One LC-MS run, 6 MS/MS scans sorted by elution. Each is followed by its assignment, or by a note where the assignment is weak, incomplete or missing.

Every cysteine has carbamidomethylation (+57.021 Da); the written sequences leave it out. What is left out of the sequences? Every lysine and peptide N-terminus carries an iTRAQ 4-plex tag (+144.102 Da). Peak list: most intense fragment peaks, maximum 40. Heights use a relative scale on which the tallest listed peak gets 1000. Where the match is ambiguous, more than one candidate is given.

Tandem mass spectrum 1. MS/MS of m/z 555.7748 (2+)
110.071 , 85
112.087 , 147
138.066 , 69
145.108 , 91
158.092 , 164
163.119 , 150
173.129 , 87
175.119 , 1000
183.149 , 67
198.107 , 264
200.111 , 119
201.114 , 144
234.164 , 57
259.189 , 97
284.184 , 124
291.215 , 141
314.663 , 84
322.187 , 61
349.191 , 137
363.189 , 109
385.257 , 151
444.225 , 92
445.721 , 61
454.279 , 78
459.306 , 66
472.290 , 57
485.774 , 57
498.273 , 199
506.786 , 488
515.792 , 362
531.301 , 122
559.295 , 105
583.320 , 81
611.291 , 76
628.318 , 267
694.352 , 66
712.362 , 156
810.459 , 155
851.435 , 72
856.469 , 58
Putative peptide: not identified

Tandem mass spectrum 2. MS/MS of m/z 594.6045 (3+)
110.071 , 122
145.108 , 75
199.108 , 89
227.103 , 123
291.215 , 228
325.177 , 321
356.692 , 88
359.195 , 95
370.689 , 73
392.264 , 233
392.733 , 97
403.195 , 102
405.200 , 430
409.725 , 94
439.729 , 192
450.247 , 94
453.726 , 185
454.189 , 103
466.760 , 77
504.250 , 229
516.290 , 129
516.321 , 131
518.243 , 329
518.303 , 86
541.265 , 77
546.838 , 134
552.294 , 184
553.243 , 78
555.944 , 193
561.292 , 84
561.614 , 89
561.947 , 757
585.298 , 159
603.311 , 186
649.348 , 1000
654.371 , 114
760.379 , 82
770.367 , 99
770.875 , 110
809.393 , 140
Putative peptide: not identified

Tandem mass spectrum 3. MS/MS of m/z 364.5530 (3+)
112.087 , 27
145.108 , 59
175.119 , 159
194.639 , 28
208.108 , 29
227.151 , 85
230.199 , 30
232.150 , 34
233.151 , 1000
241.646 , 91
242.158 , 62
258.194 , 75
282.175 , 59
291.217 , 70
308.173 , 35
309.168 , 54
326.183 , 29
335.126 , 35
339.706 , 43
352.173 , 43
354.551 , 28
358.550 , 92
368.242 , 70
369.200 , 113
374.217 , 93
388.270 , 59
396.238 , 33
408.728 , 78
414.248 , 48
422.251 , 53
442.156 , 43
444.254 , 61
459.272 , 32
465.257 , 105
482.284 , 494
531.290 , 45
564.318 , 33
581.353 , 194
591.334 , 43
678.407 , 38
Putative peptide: HSVIPPAAR
Estimated confidence: 85%
Theoretical neutral mass: 1090.6369 Da | Precursor error: +0.2 ppm | Cleavages seen: 4 of 8
Identified fragments:
y(1)	175.12
y(4)	414.25
b(2)	369.20
b(4)	581.35
b(5)	678.41
b(5)(2+)	339.71
b(8)(2+)	459.27
y(4)-H2O	396.24
precursor-H2O(3+)	358.55
R-NH3 immonium	112.09
whole tag	145.11

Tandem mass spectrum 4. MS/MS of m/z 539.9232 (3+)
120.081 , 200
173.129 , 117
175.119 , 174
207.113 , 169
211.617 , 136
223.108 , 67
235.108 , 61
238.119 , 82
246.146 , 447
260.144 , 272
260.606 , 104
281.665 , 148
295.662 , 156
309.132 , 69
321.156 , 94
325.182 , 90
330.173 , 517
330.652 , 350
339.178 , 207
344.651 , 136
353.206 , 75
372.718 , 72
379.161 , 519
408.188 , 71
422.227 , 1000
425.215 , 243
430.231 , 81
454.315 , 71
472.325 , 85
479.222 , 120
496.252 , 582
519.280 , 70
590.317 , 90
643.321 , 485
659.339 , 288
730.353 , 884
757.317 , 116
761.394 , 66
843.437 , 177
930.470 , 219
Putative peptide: AHS[Phospho]PASLSFASYR
Estimated confidence: 99%
Theoretical neutral mass: 1616.7470 Da | Precursor error: +0.5 ppm | Cleavages seen: 10 of 12
Identified fragments:
y(1)	175.12
y(3)	425.22
y(4)	496.25
y(5)	643.32
y(6)	730.35
y(7)	843.44
y(8)	930.47
b(2)	353.21
b(3)(2+)	260.61
b(4)(2+)	309.13
b(5)(2+)	344.65
y(2)-NH3	321.16
y(3)-NH3	408.19
y(4)-NH3	479.22
b(3)-H3PO4(2+)	211.62
b(4)-H3PO4	519.28
b(4)-H3PO4(2+)	260.14
b(5)-H3PO4	590.32
b(5)-H3PO4(2+)	295.66
b(6)-H2O	757.32
b(6)-H3PO4(2+)	339.18
b(6)-H2O(2+)	379.16
int SF-CO	207.11
int SF	235.11
F immonium	120.08

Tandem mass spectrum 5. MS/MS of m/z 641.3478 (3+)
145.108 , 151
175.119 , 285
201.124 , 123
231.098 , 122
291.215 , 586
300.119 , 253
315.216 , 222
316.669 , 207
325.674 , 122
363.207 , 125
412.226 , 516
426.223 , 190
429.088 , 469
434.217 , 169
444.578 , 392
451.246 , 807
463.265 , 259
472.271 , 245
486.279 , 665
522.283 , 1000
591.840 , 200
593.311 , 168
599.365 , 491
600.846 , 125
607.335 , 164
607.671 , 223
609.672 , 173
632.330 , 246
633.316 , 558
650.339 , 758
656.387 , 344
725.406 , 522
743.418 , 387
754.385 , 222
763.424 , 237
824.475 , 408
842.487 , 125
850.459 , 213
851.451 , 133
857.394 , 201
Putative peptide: VNQIGSVTESLQACK
Estimated confidence: 85%
Next best: VNQIGSVTESIQACK [10%]
I/L variants: identical fragment masses.
Theoretical neutral mass: 1921.0182 Da | Precursor error: +1.7 ppm | Cleavages seen: 11 of 14
Identified fragments, taking the likeliest candidate:
y(1)	291.22
y(2)	451.25
y(3)	522.28
y(4)	650.34
y(4)(2+)	325.67
y(5)	763.42
y(6)	850.46
b(3)	486.28
b(4)	599.37
b(5)	656.39
b(6)	743.42
b(7)	842.49
y(2)-NH3	434.22
y(4)-H2O	632.33
y(4)-NH3	633.32
b(6)-H2O	725.41
b(7)-H2O	824.48
int VT	201.12
int TE	231.10
whole tag	145.11
y(6) isotope	851.45

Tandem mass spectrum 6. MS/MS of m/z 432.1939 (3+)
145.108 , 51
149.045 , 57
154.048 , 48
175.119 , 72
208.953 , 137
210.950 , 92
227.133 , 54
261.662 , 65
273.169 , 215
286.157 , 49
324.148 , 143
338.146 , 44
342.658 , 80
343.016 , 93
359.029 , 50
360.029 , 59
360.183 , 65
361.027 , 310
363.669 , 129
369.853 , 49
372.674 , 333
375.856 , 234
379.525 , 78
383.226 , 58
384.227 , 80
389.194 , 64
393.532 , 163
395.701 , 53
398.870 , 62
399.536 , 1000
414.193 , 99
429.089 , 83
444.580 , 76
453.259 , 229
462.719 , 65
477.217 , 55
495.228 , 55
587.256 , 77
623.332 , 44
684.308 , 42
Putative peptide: none found

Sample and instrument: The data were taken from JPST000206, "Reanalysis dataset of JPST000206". The biological source of the sample is Homo sapiens. Quantitative phosphoproteomics comparing a metastatic clone of the colorectal cancer cell line HCT116 with its non-metastatic parent clone. IMAC phosphopeptide enrichment, iTRAQ labelling (metastatic 116/117, parent 114/115), SCX fractionation, reversed-phase LC-MS/MS on LTQ Orbitrap Velos with HCD or CID fragmentation. The sample: strain: HCT116; material: cells; extract: IMAC phosphopeptide enrichment; itraq mix: metastatic clone (116, 117) and non-metastatic parent clone (114, 115). Digestion of the proteins employed trypsin. What were the spectra measured on? LTQ Orbitrap Velos.